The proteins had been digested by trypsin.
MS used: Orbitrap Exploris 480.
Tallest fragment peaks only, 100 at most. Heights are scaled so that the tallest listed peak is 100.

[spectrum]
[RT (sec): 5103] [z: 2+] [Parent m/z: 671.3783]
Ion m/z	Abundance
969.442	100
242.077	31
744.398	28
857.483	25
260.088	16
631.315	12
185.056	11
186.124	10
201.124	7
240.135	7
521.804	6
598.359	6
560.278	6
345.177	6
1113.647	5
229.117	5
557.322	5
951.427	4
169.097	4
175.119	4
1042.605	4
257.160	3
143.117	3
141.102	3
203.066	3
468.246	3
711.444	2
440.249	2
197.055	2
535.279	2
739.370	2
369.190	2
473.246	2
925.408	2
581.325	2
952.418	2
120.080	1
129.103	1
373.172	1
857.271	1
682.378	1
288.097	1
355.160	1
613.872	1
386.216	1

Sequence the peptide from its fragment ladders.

At charge 2+, a precursor m/z of 671.3783 gives a neutral mass of 1340.742 Da.

Reading the y ions from the C-terminus, with water plus a proton (19.018) as the start:
y1 175.119: +156.101 = R
y3 386.216: +211.097 = a gap, perhaps N + P
y4 473.246: +87.030 = S
y5 560.278: +87.032 = S
y6 631.315: +71.037 = A
y7 744.398: +113.083 = L/I
y8 857.483: +113.085 = L/I
y9 1042.605: +185.122 = K(+57.02)
y10 1113.647: +71.042 = A
Difference between MH+ and the last y ion: 228.10 = a gap, perhaps D + L/I, or E + V, or M + P, or N + N

b ladder, read from the N-terminal end, beginning with a proton (1.007):
b2 229.117: +228.110 = a gap, perhaps D + L/I, or E + V, or M + P
b ion 598.359: +369.242 = a gap (residues unknown)
b ion 711.444: +113.085 = L/I

Together the steps give [228.110 Da]AK(cam)LLASS[211.097 Da]R, with each open stretch written as its mass. Mass does not tell L from I, so L stands for either.

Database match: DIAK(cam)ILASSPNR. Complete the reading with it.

228.110: DI, 228.111 by calculation
211.097: PN, 211.096 by calculation
Total: 1340.741 Da calculated, 1340.742 Da from the precursor.

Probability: 90%
Matched peaks: 175.119: y1 | 201.124: a2 | 229.117: b2 | 369.190: y3-17 | 386.216: y3 | 468.246: b4-17 | 473.246: y4 | 521.804: y9^2 | 557.322: y10^2 | 560.278: y5 | 581.325: b5-17 | 598.359: b5 | 631.315: y6 | 711.444: b6 | 744.398: y7 | 857.483: y8 | 1042.605: y9 | 1113.647: y10